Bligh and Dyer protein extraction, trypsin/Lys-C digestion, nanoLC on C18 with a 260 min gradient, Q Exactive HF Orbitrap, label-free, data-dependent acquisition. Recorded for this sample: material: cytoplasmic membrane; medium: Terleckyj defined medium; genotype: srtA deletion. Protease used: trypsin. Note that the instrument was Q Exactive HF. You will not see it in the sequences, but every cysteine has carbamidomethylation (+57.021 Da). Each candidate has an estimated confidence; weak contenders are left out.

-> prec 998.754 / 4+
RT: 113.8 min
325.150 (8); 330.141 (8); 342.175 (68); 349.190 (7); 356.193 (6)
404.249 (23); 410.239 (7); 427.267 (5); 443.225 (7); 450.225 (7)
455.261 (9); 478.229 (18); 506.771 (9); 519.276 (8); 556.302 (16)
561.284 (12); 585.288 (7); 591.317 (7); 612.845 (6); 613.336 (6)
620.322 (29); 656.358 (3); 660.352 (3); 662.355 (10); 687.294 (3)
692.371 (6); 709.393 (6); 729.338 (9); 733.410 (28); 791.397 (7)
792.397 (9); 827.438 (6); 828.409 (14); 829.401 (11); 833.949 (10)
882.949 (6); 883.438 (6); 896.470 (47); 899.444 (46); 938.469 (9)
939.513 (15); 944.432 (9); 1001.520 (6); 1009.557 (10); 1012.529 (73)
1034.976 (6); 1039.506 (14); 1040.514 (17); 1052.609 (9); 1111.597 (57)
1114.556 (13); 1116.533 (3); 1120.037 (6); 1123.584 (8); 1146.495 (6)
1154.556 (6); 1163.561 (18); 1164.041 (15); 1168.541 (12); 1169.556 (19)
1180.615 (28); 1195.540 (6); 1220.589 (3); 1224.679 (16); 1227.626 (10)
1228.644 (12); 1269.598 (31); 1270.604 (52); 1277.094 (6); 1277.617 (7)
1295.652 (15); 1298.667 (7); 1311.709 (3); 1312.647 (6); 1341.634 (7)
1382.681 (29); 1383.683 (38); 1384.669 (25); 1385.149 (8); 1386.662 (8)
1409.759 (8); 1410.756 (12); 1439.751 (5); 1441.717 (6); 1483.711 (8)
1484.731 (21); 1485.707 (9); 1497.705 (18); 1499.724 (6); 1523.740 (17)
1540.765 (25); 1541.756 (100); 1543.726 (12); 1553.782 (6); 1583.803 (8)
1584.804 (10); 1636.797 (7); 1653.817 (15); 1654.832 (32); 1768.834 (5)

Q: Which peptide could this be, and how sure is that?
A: KDIENEVAIVISGANISGIGKDDGVDSN[+0.9840]GNLYITDGSLK
Confidence in the match: very high, 98%

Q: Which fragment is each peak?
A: 1012.529 b(9)+, 1111.597 b(10)+, 896.470 y(8)+, 899.444 b(8)+, 1383.683 y(13)+ iso1, 620.322 y(6)+, 1382.681 y(13)+, 1180.615 y(11)+, 733.410 y(7)+, 1384.669 y(28)++, 404.249 y(4)+, 1163.561 y(23)++, 1497.705 y(14)+, 1224.679 b(11)+, 556.302 b(10)++, 1295.652 y(12)+, 1653.817 y(16)+, 828.409 b(7)+, 1009.557 y(9)+, 833.949 b(16)++, 506.771 b(9)++, 729.338 b(6)+, 519.276 y(5)+, 330.141 int. SGAN, 1483.711 b(30)-NH3++, 1123.584 y(10)+, 450.225 b(8)++, 1277.617 y(12)-H2O+, 356.193 int. GANI, 1034.976 y(20)++, 1277.094 y(25)++, 1120.037 y(22)++, 1154.556 y(23)-H2O++, 1312.647 y(26)++, 612.845 b(11)++, 1768.834 y(17)+, 1439.751 b(14)+, 656.358 b(12)++, 1311.709 b(12)+

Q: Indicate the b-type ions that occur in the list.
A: b6, b7, b8, b9, b10, b11, b12, b14 and b16.

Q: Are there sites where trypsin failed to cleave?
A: 2 altogether: after K1 and K21.

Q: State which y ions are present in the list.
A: y4, y5, y6, y7, y8, y9, y10, y11, y12, y13, y14, y16, y17, y20, y22, y23, y25, y26 and y28.